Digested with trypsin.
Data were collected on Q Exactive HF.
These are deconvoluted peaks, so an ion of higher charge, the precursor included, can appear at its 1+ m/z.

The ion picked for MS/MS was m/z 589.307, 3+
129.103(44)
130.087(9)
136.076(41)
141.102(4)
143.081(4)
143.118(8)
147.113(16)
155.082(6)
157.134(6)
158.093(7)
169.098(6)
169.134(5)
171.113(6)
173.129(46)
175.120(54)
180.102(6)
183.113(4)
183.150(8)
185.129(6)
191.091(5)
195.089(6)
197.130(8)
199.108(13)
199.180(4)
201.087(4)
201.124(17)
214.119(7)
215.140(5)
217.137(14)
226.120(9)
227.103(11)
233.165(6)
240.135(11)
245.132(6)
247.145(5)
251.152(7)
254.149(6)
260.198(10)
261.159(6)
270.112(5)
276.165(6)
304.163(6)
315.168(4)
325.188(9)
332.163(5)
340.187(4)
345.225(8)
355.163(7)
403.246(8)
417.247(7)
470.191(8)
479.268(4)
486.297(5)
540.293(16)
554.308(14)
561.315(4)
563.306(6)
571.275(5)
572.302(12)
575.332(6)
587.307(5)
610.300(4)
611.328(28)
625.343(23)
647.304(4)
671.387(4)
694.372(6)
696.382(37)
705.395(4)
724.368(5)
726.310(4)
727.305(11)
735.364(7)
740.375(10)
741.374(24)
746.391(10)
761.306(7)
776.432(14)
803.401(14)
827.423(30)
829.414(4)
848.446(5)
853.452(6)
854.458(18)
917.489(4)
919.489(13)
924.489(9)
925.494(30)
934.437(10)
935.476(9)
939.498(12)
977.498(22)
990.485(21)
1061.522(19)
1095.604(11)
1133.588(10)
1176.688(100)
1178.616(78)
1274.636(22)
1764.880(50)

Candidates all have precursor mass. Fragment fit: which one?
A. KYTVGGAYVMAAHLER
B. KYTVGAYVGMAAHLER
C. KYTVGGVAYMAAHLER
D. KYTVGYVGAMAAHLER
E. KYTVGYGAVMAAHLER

Chosen: C (KYTVGGVAYMAAHLER).

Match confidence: 0.99
Ions assigned:
175.120: y1+ +R
304.163: y2+ +E
417.247: y3+ +L
554.308: y4+ +H
625.343: y5+ +A
696.382: y6+ +A
827.423: y7+ +M
990.485: y8+ +Y
1061.522: y9+ +A
1274.636: y12+ +GGV
705.395: b7+
776.432: b8+ +A
939.498: b9+ +Y
158.093: y1-NH3+
214.119: VGG internal
315.168: TVGG internal
136.076: imm(Y)